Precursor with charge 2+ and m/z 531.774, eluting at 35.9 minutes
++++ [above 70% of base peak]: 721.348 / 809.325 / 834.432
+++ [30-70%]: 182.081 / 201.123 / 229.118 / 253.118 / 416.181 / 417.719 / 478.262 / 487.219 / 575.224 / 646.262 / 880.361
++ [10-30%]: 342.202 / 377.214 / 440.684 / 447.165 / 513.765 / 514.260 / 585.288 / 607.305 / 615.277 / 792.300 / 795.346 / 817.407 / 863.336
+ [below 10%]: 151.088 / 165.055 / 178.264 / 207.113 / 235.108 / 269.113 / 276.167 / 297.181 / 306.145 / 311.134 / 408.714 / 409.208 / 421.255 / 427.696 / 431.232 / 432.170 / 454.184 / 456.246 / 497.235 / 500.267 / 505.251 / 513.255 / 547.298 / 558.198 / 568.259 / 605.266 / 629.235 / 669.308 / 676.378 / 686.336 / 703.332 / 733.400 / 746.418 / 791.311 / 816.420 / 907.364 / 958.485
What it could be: {"LDQEVTTTR": "highly likely, 90%", "LDQVETTTR": "less likely, 5%"}
Two adjacent residues could be the other way round.
Chemical formula: C43H75N13O18; Matched intensity: 29%; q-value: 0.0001; Protein match: Zinc finger protein with KRAB and SCAN domains 2 (ZKSCAN2, Q63HK3); Residues: 212-220; Neutral mass: 1061.533 Da
Peak annotations (best match): y2 (276.167); y3 (377.214); y4 (478.262); y7 (834.432); y7++ (417.719); b2 (229.118); b5 (585.288); b6 (686.336); y7-H2O (816.420); y7-NH3 (817.407); y7-H2O++ (408.714); y7-NH3++ (409.208); b5-NH3 (568.259); b6-NH3 (669.308); a2 (201.123)
Another precursor seems to contribute: GM[+15.9949]NQQAYAY, charge 2, m/z 531.22; its peaks: y1 (182.081); y2 (253.118); y3 (416.181); b4 (447.165); y4 (487.219); b5 (575.224); y5 (615.277); b6 (646.262); b7 (809.325); b8 (880.361)

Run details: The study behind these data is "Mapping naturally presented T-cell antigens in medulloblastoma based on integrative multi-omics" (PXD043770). The sample analysed here came from Homo sapiens. The sample: material: brain tumor tissue; clinical group: medulloblastoma; extract: HLA class I immunoprecipitation (W6/32). Was there a digestion step? No, the peptides were measured without protease treatment. Tandem mass spectra were obtained on Orbitrap Fusion Lumos by means of CID fragmentation.